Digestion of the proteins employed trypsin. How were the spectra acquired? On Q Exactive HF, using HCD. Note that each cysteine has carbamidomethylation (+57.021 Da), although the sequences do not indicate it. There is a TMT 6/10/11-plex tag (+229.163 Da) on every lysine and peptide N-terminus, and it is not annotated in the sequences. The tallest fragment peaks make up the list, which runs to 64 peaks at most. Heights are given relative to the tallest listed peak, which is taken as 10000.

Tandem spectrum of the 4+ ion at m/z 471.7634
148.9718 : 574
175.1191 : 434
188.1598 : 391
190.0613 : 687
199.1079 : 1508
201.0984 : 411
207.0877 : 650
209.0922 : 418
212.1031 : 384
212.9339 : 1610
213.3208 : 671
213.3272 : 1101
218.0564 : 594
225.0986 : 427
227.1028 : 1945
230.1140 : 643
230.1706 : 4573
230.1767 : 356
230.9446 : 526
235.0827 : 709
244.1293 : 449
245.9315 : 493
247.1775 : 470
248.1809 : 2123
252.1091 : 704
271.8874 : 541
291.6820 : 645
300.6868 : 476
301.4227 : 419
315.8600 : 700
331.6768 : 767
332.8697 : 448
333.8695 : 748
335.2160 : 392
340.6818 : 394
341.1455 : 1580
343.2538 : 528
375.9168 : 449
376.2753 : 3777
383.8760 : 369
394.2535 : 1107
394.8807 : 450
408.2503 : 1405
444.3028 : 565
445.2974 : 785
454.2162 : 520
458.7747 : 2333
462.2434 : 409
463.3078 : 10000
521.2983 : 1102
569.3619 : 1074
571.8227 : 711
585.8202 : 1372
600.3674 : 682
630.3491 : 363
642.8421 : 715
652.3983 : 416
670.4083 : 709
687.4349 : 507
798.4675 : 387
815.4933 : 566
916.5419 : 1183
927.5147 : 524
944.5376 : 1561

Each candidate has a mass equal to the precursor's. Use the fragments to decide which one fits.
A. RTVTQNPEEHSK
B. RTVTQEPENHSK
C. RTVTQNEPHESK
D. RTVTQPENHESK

It is B, RTVTQEPENHSK.

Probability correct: 99%
Ions assigned: 376.2753 -> y1, 463.3078 -> y2, 600.3674 -> y3, 300.6868 -> y3^2, 687.4349 -> b4, 815.4933 -> b5, 408.2503 -> b5^2, 944.5376 -> b6, 521.2983 -> b7^2, 585.8202 -> b8^2, 642.8421 -> b9^2, 445.2974 -> y2-H2O, 291.6820 -> y3-H2O^2, 462.2434 -> y6-NH3^2, 569.3619 -> b3-NH3, 670.4083 -> b4-NH3, 335.2160 -> b4-H2O^2, 798.4675 -> b5-NH3, 927.5147 -> b6-NH3, 916.5419 -> a6, 199.1079 -> internal-EP-CO, 207.0877 -> internal-HS-H2O, 209.0922 -> internal-EP-H2O, 212.1031 -> internal-TQ-H2O, 225.0986 -> internal-HS, 227.1028 -> internal-EP, 230.1140 -> internal-TQ, 252.1091 -> internal-NH, 341.1455 -> internal-PEN, 230.1706 -> whole tag